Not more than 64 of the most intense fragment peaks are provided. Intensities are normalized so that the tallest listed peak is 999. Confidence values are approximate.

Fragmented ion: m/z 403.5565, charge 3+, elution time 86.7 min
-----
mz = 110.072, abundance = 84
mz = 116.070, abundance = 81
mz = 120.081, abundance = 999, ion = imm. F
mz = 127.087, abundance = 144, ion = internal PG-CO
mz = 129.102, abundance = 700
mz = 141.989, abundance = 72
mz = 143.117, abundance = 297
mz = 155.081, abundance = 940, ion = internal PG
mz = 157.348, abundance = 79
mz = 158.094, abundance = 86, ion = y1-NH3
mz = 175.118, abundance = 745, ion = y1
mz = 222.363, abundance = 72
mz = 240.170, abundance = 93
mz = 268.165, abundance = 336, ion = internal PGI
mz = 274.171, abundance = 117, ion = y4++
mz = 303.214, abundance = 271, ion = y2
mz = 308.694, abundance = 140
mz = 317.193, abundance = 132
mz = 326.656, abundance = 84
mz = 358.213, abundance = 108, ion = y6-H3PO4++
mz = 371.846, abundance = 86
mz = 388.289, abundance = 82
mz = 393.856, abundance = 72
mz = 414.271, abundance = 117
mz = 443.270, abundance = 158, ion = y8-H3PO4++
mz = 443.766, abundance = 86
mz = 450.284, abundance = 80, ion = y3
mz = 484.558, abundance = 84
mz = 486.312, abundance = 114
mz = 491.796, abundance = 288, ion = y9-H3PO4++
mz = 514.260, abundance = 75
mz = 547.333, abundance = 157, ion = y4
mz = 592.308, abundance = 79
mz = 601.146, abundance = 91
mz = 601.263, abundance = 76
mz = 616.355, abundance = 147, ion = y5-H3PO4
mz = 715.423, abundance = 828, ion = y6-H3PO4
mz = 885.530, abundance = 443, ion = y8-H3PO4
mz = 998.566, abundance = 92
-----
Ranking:
#1 KPGIVS[Phospho]PFKR [confident]
Modified residues: phosphorylation on S6 | Bonds covered: 4 of 9 | Protein match: Cerebral cavernous malformations 2 protein (CCM2, Q9BSQ5)

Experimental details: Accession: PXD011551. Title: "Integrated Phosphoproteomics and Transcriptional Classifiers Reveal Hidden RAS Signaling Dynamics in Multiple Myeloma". Species of origin: Homo sapiens. Conditions of this sample: health: multiple myeloma; strain: MM.1S; extract: phosphopeptide enrichment (Fe3+-IMAC). Cleavage enzyme: trypsin. Instrument: Q Exactive Plus; fragmentation: HCD.